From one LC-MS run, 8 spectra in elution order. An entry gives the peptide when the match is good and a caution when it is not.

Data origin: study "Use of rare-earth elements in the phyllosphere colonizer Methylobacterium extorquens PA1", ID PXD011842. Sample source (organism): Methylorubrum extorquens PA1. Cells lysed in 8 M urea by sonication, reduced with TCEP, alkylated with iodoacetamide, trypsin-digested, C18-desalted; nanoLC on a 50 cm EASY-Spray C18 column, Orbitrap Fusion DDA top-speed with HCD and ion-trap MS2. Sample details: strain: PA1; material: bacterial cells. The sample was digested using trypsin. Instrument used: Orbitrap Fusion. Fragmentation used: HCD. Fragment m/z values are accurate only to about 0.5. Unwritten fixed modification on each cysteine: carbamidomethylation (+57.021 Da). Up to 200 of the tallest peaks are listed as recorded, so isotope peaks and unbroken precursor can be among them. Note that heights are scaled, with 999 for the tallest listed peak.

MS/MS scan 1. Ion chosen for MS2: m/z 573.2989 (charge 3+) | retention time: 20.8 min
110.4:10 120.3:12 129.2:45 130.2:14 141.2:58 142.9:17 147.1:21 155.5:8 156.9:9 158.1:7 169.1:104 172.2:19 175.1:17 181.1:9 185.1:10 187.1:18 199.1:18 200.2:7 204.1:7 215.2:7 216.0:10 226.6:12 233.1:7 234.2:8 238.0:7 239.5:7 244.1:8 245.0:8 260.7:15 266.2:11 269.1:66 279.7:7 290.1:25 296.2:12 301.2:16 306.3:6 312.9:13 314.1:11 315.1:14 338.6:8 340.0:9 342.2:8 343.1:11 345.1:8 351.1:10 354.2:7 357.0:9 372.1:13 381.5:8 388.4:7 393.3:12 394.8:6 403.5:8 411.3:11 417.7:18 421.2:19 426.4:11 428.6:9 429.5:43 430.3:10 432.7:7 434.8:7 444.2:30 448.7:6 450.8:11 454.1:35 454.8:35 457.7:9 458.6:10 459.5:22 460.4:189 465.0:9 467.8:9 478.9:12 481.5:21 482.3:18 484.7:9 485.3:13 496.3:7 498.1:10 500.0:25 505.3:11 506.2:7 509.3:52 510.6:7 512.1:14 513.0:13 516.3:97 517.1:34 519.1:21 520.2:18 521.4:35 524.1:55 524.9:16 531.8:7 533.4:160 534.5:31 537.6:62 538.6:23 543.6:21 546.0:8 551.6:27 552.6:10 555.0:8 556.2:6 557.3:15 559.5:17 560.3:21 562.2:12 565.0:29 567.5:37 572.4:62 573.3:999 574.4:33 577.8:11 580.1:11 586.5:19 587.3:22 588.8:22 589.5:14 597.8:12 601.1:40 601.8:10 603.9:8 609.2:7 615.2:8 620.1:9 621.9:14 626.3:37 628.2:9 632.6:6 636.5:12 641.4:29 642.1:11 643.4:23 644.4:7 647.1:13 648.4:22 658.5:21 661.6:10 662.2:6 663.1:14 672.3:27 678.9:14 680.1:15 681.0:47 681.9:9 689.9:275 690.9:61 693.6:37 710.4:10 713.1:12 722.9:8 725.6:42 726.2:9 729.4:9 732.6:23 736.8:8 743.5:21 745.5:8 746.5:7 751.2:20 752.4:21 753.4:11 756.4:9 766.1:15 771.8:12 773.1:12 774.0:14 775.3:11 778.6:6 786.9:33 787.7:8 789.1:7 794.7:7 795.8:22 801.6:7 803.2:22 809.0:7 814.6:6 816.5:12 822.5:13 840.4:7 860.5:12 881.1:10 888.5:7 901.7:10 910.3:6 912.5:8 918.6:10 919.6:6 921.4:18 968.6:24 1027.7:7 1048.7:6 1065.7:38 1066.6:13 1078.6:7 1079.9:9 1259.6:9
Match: [Carbamyl]-GAPAPSEPPGAADKKPGK - 80%
Ions assigned:
689.9: y14²⁺
460.4: y14³⁺
533.4: y11²⁺
516.3: y16³⁺
269.1: b3
681.0: y14-H2O²⁺
129.2: y1-H2O
429.5: y4
725.6: y15²⁺
1065.7: y11
567.5: precursor-H2O³⁺
786.9: b17²⁺
641.4: y13²⁺
672.3: y6
968.6: y10
147.1: y1
743.5: y7
301.2: y3
1066.6: y11 13C
204.1: y2
814.6: y8

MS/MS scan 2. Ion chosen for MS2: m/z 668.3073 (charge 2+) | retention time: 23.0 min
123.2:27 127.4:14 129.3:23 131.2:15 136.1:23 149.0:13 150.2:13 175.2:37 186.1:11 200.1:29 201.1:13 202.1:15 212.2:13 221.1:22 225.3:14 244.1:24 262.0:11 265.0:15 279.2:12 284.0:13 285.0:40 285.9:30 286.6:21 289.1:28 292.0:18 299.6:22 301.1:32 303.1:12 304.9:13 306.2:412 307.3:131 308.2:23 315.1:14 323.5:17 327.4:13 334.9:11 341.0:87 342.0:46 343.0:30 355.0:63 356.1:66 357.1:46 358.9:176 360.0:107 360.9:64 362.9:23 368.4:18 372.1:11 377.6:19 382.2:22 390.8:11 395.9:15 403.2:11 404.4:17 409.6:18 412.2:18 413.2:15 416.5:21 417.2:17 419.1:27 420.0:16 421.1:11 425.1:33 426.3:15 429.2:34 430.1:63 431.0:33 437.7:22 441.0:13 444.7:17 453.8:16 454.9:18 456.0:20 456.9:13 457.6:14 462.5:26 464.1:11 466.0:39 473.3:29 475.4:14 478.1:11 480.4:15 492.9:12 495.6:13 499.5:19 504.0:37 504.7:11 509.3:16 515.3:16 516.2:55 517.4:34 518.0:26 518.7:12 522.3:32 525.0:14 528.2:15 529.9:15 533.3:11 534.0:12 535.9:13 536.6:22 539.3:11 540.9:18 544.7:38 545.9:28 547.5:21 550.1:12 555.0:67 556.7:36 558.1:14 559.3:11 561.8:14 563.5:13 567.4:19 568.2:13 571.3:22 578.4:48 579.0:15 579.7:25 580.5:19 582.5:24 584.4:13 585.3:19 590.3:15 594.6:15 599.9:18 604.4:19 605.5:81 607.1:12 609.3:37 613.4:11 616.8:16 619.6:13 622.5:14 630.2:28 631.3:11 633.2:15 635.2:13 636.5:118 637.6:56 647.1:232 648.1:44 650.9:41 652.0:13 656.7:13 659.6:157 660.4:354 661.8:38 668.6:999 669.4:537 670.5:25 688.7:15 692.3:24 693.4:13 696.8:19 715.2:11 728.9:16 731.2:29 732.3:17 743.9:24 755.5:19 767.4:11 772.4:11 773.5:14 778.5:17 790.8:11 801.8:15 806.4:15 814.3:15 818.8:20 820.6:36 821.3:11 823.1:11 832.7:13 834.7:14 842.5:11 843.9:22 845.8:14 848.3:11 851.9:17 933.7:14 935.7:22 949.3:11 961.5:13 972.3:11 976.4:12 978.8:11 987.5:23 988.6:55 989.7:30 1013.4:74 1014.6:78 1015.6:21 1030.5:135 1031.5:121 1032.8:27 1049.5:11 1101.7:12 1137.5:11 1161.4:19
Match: no reliable match

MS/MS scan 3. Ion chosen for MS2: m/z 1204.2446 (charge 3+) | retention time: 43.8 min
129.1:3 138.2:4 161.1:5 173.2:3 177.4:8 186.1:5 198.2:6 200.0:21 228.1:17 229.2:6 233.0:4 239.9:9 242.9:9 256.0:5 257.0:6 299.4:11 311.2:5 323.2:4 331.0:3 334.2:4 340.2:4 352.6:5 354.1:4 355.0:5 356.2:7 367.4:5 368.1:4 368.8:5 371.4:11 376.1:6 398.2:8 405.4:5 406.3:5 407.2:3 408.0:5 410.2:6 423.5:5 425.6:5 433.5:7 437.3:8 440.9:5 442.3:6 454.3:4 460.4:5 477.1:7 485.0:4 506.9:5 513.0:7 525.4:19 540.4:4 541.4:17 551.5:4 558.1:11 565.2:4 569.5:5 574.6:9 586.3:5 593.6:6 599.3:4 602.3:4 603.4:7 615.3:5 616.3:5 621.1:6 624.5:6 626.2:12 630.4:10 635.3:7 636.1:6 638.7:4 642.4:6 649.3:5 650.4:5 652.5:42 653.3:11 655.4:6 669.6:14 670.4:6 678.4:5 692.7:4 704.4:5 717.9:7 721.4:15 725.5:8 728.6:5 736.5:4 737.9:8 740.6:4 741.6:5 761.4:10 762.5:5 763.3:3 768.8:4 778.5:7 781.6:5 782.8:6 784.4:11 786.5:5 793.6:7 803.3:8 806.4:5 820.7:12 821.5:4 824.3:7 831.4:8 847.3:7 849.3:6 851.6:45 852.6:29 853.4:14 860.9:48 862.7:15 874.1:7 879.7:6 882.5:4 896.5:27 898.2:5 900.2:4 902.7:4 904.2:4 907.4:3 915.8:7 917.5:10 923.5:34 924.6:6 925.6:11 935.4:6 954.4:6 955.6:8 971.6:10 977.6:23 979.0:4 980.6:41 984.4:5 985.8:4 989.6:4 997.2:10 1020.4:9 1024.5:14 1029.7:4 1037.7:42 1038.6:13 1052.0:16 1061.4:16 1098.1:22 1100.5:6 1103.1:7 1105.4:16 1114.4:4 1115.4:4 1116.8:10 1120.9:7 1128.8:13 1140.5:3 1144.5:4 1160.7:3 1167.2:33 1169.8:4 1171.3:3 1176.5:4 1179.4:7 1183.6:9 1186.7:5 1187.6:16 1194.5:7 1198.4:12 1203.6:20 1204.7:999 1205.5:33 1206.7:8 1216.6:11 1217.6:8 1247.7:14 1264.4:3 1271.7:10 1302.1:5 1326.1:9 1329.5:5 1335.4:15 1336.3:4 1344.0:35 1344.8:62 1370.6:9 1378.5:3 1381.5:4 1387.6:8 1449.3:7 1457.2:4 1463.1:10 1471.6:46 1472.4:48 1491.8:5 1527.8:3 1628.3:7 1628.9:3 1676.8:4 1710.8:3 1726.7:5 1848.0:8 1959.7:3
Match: NLAGGQQPASPGTVGAMNNVGAGQGVGN[Deamidated]KPGSDQTSSAK - 55%; or NLAGGQQPASPGTVGAMNNVGAGQ[Deamidated]GVGNKPGSDQTSSAK - 20%; or NLAGGQQPASPGTVGAMNN[Deamidated]VGAGQGVGNKPGSDQTSSAK - 5%
Ions assigned for the first candidate:
1471.6: y32²⁺
1037.7: y22²⁺
980.6: y21²⁺
1344.0: y29²⁺
923.5: y20²⁺
1167.2: y25²⁺
977.6: y10
541.4: b6
228.1: b2
1128.8: y37³⁺
1198.4: precursor-H2O³⁺
1216.6: y26²⁺
997.2: b22²⁺
1387.6: y30²⁺
356.2: b4
1103.1: y23²⁺
874.1: y19²⁺
603.4: y6-H2O
1628.3: y35²⁺
781.6: y16²⁺
311.2: y6²⁺
440.9: y9²⁺
806.4: y8-NH3
368.8: y7²⁺
736.5: y7
907.4: b10-NH3
129.1: y1-H2O

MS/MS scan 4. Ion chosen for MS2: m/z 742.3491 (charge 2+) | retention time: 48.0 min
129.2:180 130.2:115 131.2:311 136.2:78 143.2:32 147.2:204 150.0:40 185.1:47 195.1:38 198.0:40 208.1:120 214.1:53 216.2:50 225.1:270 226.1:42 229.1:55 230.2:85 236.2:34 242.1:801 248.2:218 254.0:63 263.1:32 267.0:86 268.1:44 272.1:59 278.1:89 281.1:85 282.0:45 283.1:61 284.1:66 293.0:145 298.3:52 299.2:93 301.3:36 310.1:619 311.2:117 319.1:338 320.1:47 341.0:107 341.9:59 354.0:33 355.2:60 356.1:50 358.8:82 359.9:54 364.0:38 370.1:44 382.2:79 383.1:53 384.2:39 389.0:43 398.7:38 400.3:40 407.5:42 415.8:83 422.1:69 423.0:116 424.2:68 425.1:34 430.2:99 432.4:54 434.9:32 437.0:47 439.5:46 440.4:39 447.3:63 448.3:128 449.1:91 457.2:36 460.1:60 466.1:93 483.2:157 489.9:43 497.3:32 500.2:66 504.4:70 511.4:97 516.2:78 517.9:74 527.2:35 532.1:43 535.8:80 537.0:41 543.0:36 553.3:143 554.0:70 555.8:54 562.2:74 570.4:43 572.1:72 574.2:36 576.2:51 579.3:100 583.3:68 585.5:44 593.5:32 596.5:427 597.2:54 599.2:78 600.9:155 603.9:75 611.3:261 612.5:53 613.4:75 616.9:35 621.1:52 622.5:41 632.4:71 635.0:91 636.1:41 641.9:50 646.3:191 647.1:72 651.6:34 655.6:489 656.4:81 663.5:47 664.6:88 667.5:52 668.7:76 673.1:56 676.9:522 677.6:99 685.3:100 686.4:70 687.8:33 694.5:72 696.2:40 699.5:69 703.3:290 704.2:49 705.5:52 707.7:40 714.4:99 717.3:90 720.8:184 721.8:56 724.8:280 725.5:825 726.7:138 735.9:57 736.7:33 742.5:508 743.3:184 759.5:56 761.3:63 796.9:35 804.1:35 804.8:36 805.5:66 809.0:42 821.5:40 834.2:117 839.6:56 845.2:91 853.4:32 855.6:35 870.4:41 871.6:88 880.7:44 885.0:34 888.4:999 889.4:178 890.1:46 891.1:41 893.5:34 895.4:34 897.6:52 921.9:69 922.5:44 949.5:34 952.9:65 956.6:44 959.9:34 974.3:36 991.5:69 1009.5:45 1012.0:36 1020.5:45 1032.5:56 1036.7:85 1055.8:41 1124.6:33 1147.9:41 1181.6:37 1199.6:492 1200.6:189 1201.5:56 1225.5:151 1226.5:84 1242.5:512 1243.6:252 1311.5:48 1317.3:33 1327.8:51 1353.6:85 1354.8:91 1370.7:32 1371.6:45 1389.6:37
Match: EAGDATTLQ[Deamidated]SQAYK - 50%
Ions assigned:
888.4: b9
725.5: y6
310.1: y2
596.5: y5
147.2: y1
646.3: b7
129.2: y1-H2O
889.4: b9 13C
726.7: y6 13C
579.3: y5-NH3
1354.8: y13
230.2: a3
136.2: Y immonium
647.1: b7 13C
355.2: b4-H2O
759.5: b8
870.4: b9-H2O
527.2: b6-H2O

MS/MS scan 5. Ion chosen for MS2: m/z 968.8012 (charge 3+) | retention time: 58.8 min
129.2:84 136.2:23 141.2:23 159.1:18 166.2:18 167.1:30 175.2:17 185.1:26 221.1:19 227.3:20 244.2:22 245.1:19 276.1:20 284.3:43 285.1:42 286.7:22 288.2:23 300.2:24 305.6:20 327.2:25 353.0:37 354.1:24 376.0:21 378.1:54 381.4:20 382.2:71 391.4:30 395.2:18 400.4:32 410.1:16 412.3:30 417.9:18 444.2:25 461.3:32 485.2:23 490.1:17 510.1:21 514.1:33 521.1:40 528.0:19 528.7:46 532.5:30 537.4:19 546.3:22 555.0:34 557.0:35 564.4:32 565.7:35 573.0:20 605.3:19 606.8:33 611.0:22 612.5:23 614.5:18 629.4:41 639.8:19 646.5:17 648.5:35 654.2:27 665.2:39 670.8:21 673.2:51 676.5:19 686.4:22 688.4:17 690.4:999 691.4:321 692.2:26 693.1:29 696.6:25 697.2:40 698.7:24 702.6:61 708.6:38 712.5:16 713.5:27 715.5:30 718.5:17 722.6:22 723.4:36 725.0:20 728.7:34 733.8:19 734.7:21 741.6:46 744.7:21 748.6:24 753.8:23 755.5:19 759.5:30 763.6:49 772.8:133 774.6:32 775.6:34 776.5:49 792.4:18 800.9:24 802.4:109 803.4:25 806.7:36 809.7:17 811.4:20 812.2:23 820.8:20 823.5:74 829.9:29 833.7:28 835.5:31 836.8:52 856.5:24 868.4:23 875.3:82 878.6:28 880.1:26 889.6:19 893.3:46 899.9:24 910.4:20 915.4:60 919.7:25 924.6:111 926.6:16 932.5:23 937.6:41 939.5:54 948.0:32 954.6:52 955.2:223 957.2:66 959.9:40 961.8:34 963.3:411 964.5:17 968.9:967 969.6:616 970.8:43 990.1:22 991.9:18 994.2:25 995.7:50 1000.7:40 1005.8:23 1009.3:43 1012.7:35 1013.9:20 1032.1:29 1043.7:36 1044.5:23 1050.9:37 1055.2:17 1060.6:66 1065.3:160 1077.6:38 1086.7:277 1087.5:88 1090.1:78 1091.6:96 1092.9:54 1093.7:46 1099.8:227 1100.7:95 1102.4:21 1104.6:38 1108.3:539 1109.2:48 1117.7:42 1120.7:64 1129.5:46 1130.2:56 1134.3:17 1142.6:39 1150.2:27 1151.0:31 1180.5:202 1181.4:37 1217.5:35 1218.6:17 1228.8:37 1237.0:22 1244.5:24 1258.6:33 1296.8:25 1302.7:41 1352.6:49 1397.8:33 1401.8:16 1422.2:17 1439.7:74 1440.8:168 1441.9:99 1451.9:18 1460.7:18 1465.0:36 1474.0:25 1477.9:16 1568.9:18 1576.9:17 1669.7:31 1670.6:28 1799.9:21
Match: no confident match

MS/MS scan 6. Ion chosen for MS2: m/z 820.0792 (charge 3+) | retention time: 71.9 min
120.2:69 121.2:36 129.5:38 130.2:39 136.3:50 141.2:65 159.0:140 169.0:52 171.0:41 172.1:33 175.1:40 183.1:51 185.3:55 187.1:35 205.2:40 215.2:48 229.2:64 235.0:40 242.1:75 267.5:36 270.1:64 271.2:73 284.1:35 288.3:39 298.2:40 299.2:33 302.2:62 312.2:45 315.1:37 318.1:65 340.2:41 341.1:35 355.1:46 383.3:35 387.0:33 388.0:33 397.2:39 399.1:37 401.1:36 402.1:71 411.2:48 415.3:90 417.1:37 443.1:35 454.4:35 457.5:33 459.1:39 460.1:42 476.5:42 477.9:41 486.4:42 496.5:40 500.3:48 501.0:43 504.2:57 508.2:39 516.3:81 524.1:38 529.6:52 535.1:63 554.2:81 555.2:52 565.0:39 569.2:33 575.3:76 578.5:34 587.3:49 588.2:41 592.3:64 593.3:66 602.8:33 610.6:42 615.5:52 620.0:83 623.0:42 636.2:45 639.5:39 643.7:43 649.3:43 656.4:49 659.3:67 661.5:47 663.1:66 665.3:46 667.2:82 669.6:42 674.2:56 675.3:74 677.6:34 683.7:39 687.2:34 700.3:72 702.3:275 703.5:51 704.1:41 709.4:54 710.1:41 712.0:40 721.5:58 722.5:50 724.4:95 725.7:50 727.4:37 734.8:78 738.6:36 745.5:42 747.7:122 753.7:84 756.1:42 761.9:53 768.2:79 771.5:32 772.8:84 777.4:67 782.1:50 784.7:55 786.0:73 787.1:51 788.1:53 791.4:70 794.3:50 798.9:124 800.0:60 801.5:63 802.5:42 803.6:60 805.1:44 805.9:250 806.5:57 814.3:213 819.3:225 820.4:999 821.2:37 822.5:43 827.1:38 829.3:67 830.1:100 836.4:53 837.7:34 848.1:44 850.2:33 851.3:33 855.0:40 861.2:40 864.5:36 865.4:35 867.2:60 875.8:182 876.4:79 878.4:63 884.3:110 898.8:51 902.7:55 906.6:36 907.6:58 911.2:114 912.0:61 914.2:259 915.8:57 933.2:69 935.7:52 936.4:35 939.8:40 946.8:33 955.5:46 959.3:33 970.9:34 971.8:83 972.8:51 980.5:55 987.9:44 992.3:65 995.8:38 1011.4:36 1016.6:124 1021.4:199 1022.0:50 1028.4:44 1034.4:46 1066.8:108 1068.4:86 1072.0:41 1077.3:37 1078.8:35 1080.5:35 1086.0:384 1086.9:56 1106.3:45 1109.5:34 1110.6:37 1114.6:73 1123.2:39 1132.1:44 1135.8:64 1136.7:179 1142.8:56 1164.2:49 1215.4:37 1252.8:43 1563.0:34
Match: WTEGYAPRPGLADELVDAGGNLR with an M+1 precursor - 99%
Modified residues: none
Taxon: Methylorubrum extorquens
Ions assigned:
1086.0: y21²⁺ or b21²⁺
702.3: y7
914.2: y9
1021.4: y20²⁺
875.8: y17²⁺
159.0: W immonium
911.2: y18²⁺
516.3: y5
402.1: y3
801.5: y8
703.5: y7 13C
587.3: y6
802.5: y8 13C
175.1: y1
459.1: y4
827.1: y16²⁺
417.1: b3

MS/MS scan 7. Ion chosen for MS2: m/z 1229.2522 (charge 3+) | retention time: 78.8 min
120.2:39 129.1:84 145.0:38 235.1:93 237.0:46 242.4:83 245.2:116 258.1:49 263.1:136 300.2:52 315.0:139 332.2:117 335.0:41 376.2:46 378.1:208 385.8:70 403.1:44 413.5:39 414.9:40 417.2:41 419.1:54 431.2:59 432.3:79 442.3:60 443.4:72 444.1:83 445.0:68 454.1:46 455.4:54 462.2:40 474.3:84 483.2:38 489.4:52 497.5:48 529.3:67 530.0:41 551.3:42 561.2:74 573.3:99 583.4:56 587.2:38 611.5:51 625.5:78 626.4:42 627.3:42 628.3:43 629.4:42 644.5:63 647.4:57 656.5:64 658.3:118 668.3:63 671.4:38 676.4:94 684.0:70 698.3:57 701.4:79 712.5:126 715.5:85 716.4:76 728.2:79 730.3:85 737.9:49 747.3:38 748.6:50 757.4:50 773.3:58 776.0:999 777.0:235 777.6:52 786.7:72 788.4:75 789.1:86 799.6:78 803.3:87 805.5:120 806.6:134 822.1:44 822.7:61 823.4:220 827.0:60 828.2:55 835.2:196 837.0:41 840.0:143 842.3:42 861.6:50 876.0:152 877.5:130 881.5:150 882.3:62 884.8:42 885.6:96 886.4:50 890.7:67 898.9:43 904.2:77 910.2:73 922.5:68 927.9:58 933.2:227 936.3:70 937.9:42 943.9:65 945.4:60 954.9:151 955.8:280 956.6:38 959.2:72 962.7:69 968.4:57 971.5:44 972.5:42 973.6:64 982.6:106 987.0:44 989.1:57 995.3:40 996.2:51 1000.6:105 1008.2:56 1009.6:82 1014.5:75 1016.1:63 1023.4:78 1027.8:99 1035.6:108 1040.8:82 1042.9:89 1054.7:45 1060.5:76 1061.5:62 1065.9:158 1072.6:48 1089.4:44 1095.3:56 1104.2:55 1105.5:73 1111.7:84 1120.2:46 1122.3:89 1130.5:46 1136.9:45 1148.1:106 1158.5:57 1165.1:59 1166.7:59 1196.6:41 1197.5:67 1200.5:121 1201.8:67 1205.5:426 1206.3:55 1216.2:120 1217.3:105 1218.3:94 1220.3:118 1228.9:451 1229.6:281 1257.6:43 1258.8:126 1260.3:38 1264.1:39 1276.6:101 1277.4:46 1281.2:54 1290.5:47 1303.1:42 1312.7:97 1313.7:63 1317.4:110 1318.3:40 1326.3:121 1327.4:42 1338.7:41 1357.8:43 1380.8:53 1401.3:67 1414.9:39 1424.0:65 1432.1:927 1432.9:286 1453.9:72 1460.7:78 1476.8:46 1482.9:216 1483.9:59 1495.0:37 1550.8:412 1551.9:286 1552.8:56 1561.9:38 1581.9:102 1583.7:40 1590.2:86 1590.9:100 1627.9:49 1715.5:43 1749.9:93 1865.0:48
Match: MMDESQTPDQISDQTLDAKPPVGEADVAAGLAEVR with an M+1 precursor - 75%; or MMDESQTPDQISDQ[Deamidated]TLDAKPPVGEADVAAGLAEVR - 10%
Taxon: Methylorubrum extorquens
Ions assigned for the first candidate:
776.0: y16²⁺
1432.1: y28²⁺
1205.5: y24²⁺
1550.8: y16
1551.9: y16 13C
933.2: y19²⁺
823.4: b7
378.1: b3
954.9: y28³⁺
840.0: y17²⁺
263.1: b2
1200.5: y12
245.2: b2-H2O
1035.6: b9
982.6: y10-H2O or y29-H2O³⁺
1000.6: y10
1276.6: b11
885.6: y9
235.1: a2
1749.9: y18
1590.2: y31²⁺
715.5: y7
474.3: y4
1453.9: y15
886.4: y9 13C
1865.0: y19
1277.4: b11 13C
403.1: y3
1257.6: y13

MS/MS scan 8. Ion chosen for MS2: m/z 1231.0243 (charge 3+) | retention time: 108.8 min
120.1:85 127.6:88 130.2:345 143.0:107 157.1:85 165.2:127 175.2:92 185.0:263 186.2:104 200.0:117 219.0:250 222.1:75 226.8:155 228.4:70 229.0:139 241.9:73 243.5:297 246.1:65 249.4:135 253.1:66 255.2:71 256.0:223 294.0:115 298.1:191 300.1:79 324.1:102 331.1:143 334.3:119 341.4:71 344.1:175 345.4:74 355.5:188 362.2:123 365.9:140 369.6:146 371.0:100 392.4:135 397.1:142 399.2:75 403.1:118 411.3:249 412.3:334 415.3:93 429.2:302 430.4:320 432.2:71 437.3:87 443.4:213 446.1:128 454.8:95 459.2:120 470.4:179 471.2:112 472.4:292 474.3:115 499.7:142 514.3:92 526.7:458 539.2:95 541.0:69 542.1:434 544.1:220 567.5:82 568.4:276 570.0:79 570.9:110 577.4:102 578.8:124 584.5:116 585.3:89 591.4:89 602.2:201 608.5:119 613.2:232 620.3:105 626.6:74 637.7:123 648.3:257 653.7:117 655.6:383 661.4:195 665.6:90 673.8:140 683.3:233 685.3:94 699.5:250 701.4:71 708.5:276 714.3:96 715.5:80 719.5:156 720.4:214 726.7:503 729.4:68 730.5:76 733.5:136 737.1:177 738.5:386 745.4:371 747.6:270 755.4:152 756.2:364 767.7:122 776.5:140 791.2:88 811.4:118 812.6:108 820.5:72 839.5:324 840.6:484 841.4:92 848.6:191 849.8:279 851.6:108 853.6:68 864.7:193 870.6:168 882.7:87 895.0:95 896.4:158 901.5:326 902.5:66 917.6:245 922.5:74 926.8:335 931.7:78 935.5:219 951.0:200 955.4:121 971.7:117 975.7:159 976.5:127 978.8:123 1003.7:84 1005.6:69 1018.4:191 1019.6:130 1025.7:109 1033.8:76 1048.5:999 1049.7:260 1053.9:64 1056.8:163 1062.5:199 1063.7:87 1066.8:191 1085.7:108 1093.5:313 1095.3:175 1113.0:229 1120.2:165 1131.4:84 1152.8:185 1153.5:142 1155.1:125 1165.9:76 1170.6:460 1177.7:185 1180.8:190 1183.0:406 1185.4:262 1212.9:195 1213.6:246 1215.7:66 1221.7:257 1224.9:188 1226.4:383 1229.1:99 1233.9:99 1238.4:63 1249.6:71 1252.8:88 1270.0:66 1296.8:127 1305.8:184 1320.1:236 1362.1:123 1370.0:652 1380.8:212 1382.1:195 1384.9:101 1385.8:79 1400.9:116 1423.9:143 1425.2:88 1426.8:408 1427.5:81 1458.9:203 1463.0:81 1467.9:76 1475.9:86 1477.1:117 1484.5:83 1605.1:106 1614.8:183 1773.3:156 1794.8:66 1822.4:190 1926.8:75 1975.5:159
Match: no peptide assigned